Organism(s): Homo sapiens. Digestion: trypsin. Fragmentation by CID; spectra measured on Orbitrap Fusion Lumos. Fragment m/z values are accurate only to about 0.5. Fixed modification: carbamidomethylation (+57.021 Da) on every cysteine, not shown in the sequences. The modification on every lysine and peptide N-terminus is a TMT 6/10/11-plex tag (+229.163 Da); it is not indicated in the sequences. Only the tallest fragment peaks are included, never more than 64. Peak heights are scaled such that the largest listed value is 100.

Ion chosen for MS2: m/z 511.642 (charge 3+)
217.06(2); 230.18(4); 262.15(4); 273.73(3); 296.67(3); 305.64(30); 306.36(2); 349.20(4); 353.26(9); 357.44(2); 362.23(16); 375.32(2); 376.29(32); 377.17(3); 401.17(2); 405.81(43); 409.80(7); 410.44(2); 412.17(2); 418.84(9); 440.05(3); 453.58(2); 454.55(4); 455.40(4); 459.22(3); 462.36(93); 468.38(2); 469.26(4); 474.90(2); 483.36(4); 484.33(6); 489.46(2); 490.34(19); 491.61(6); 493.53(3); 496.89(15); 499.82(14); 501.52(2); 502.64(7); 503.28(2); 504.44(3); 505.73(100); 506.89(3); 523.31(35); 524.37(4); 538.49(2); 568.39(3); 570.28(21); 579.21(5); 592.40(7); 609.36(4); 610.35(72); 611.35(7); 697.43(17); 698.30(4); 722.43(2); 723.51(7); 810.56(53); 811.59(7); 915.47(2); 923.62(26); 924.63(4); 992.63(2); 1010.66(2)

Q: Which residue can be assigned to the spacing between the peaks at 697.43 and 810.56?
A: The spacing of 113.13 matches leucine or isoleucine (L/I), whose residue mass is 113.08.

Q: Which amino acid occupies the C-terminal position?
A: Lysine (K)

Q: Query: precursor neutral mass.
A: 1531.904 Da = 3 × (m/z − 1.00728).

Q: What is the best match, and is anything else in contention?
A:
* QPIELLSM(ox)K (confidence 0.99)

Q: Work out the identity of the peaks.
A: 462.36 b6^2+, 610.35 y3, 810.56 b5, 405.81 b5^2+, 523.31 y2, 376.29 y1, 305.64 y3^2+, 923.62 b6, 570.28 b8-H2O^2+, 697.43 b4, 362.23 y4^2+, 496.89 b7-H2O^2+, 353.26 y4-H2O^2+, 418.84 y5^2+, 592.40 y3-H2O, 611.35 y3 iso1, 723.51 y4, 811.59 b5 iso1, 483.36 y6^2+, 924.63 b6 iso1, 349.20 b4^2+, 262.15 y2^2+, 698.30 b4 iso1, 524.37 y2 iso1, 377.17 y1 iso1, 568.39 b3, 1010.66 b7

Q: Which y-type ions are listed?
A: y1, y2, y3, y4, y5 and y6.

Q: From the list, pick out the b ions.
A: b3, b4, b5, b6 and b7.